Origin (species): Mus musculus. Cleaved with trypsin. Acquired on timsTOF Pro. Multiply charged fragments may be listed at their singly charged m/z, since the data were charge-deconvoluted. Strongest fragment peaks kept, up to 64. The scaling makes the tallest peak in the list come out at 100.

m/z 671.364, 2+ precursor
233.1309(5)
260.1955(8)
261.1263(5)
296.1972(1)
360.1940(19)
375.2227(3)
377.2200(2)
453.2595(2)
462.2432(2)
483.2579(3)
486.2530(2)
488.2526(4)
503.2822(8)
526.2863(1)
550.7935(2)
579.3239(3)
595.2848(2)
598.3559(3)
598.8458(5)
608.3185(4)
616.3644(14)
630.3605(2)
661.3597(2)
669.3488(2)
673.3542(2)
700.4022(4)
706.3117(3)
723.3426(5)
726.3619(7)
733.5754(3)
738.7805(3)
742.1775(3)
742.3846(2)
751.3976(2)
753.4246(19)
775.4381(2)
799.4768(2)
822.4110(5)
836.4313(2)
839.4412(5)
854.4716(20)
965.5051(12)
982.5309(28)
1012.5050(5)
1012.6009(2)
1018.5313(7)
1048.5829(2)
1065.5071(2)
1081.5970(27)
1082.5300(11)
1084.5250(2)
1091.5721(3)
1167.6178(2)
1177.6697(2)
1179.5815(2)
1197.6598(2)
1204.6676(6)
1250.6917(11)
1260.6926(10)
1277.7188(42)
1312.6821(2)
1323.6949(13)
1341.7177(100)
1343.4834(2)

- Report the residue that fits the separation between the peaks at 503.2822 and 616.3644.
  The residue mass of leucine or isoleucine (L/I) is 113.0841, which matches the gap of 113.0822.

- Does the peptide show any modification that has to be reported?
  Yes, it bears oxidation on M1.

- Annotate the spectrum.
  {"y2 +LK": 260.1955, "y3 +D": 375.2227, "y4 +Q": 503.2822, "y5 +L": 616.3644, "y6 +H": 753.4246, "y6^2": 377.2200, "y7 +T": 854.4716, "y8 +Q": 982.5309, "y9 +V": 1081.5970, "b2 +M(+15.99)L": 261.1263, "b3 +V": 360.1940, "b4 +Q": 488.2526, "b6 +TH": 726.3619, "b7 +L": 839.4412, "b9 +QD": 1082.5300, "y4-NH3": 486.2530, "y5-H2O": 598.3559, "y8-NH3": 965.5051, "y8-NH3^2": 483.2579, "b3-CH4SO": 296.1972, "b7-NH3": 822.4110, "b9-CH4SO": 1018.5313, "b9-NH3": 1065.5071, "a2": 233.1309, "prec": 1341.7177}

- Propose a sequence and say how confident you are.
  M(+15.99)LVQTHLQDLK
Probability correct: 99%

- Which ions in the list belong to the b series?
  b2, b3, b4, b6, b7 and b9.